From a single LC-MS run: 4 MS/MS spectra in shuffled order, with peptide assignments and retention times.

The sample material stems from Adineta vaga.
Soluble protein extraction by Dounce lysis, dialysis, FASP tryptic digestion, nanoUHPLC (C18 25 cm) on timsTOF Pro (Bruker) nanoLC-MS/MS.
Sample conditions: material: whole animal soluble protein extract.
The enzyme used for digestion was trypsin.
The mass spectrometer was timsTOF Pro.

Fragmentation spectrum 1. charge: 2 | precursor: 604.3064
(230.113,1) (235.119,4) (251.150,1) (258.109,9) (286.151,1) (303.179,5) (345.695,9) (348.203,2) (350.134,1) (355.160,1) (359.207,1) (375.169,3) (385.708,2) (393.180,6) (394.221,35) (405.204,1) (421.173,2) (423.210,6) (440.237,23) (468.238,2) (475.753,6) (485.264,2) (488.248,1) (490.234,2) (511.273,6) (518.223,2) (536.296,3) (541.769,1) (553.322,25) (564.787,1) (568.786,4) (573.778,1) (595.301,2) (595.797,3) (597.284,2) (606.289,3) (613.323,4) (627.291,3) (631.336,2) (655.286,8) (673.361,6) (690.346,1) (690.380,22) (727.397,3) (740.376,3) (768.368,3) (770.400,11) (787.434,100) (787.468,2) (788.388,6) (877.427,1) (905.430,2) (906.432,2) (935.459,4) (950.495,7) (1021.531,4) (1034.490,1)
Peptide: ADAYPHIHQR
Match probability: 99%
Competing matches: nothing close
Fragment matches: 303.179 y2, 440.237 y3, 553.322 y4, 690.380 y5, 345.695 y5++, 787.434 y6, 394.221 y6++, 950.495 y7, 475.753 y7++, 1021.531 y8, 511.273 y8++, 568.786 y9++, 258.109 b3, 421.173 b4, 518.223 b5, 655.286 b6, 768.368 b7, 905.430 b8, 286.151 y2-NH3, 423.210 y3-NH3, 536.296 y4-NH3, 673.361 y5-NH3, 385.708 y6-NH3++, 230.113 a3, 393.180 a4, 490.234 a5, 627.291 a6, 740.376 a7, 595.301 precursor-H2O++, 235.119 internal PH, 251.150 internal HI, 348.203 internal PHI, 350.134 internal DAY, 485.264 internal PHIH, 613.323 internal PHIHQ, 595.797 precursor-H2O++ 13C
Elution time: 25.5 minutes

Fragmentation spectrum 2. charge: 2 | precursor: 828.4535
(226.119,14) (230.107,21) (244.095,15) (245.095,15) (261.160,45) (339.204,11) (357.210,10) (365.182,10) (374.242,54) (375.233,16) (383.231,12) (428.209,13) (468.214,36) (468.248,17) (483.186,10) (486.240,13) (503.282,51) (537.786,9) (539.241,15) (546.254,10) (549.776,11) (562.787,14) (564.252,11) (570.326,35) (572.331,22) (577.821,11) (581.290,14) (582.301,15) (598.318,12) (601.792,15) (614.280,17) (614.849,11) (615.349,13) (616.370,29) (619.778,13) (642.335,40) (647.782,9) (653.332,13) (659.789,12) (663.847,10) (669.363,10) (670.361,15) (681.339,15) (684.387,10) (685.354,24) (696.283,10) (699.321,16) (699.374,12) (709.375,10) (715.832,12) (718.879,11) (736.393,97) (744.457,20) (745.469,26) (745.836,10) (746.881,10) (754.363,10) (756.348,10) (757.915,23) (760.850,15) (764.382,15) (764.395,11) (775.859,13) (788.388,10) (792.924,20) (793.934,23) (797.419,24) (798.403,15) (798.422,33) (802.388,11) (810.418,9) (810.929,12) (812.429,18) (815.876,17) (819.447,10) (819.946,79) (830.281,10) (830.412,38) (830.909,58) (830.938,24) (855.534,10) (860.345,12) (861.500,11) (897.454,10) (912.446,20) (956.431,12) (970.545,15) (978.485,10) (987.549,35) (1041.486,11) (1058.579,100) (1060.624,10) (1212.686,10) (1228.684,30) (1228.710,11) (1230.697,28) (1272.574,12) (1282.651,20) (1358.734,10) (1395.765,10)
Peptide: ALNEGLAQDKIELNK
Match probability: 99%
Competing matches: nothing close
Fragment matches: 261.160 y2, 374.242 y3, 503.282 y4, 616.370 y5, 744.457 y6, 987.549 y8, 1058.579 y9, 1228.684 y11, 614.849 y11++, 736.393 y13++, 792.924 y14++, 428.209 b4, 598.318 b6, 669.363 b7, 797.419 b8, 912.446 b9, 1282.651 b12, 1395.765 b13, 357.210 y3-NH3, 577.821 y10-NH3++, 670.361 y12-H2O++, 468.214 b5-NH3, 581.290 b6-NH3, 746.881 b14-NH3++, 570.326 a6, 819.447 precursor-H2O++, 819.946 precursor-NH3++, 244.095 internal NE, 615.349 y11++ 13C
Elution time: 45.2 minutes

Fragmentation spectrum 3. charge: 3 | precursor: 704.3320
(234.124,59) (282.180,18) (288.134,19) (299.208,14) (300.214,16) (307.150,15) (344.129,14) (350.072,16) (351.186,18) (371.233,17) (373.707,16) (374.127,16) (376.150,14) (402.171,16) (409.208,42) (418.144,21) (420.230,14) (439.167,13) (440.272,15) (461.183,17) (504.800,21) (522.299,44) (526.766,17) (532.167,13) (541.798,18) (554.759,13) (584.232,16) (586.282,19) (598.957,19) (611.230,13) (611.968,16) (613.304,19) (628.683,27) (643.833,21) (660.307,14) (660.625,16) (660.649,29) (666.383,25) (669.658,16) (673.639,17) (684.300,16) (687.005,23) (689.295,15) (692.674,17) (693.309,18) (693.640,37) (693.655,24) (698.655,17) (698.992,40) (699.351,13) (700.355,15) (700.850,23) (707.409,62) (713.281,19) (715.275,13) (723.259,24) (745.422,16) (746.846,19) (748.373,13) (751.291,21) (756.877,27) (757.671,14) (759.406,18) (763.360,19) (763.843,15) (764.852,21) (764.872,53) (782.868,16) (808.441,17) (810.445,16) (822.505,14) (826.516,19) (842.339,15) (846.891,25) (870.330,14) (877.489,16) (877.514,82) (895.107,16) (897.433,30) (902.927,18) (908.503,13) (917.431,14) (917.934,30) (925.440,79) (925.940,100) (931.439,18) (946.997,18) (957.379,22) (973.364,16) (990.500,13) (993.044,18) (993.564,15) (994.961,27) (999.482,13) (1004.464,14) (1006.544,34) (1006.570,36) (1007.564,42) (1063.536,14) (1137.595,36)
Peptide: NFGTYEDFMEGLK(cam)LFDK
Match probability: 90%
Competing matches: nothing close
Fragment matches: 409.208 y3, 522.299 y4, 707.409 y5, 877.514 y7, 1006.544 y8, 1137.595 y9, 700.355 y11++, 764.872 y12++, 402.171 b4-H2O, 234.124 a2, 698.655 precursor-NH3+++, 698.992 precursor-NH3+++ 13C, 700.850 y11++ 13C
Elution time: 89.5 minutes

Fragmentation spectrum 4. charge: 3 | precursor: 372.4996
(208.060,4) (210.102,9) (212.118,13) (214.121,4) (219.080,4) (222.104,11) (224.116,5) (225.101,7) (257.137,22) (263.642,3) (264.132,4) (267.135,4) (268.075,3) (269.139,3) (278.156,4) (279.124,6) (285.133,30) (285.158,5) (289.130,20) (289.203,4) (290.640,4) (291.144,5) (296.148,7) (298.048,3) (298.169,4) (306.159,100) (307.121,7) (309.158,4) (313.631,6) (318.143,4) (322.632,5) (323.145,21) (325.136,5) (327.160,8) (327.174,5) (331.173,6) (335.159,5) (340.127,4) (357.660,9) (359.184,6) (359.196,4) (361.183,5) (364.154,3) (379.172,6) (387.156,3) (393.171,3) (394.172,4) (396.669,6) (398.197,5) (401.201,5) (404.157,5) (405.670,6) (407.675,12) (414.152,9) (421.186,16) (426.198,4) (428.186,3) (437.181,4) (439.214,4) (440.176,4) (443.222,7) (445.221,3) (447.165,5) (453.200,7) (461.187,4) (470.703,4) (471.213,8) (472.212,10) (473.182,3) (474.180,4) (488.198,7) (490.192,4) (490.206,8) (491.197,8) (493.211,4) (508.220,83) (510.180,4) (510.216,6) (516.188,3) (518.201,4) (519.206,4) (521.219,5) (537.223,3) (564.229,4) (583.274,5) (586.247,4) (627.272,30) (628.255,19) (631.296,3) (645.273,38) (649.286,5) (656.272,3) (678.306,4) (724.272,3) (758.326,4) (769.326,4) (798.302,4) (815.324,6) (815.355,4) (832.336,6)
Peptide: HFWHSDMR
Match probability: 99%
Competing matches: nothing close
Fragment matches: 306.159 y2, 421.186 y3, 508.220 y4, 645.273 y5, 323.145 y5++, 285.133 b2, 471.213 b3, 405.670 b6++, 289.130 y2-NH3, 404.157 y3-NH3, 490.206 y4-H2O, 491.197 y4-NH3, 627.272 y5-H2O, 628.255 y5-NH3, 407.675 y6-NH3++, 453.200 b3-H2O, 396.669 b6-H2O++, 257.137 a2, 443.222 a3, 340.127 internal HSD
Elution time: 14.0 minutes